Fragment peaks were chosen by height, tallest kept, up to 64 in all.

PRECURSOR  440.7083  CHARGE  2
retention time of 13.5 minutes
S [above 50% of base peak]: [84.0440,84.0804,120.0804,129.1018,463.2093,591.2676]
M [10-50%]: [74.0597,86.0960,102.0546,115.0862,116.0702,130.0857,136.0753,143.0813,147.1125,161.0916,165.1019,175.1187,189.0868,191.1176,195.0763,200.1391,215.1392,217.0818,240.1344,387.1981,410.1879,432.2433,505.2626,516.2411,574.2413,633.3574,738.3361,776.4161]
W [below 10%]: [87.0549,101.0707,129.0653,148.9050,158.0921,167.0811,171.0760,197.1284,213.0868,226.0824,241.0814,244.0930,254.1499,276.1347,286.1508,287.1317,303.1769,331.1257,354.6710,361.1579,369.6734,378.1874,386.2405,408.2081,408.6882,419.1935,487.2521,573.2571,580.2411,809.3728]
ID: AAFQC(cam)QR
Conf.: secure, 99%
Chemical formula: C36H57N13O11S | Precursor error: -0.1 ppm | Intensity explained: 42% | Bonds covered: 6 of 6 | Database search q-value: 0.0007 | Protein's organism: Pisum sativum
Peak labels:
84.04: imm. Q-NH3
101.07: imm. Q
115.09: a2
120.08: imm. F
143.08: b2
158.09: y1-NH3
175.12: y1
286.15: y2-NH3
303.18: y2
361.16: y5-NH3²⁺
369.67: y5²⁺
463.21: y3
573.26: y4-H2O
574.24: y4-NH3
591.27: y4
738.34: y5
809.37: y6

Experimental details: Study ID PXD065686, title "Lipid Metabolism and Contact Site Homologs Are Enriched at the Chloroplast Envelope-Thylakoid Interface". Material from Lathyrus oleraceus was analysed. Experimental condition: material: chloroplast membrane fraction; extract: sucrose gradient membrane fraction, in-gel tryptic digest. The proteins were cleaved with trypsin. Recorded on Orbitrap Eclipse.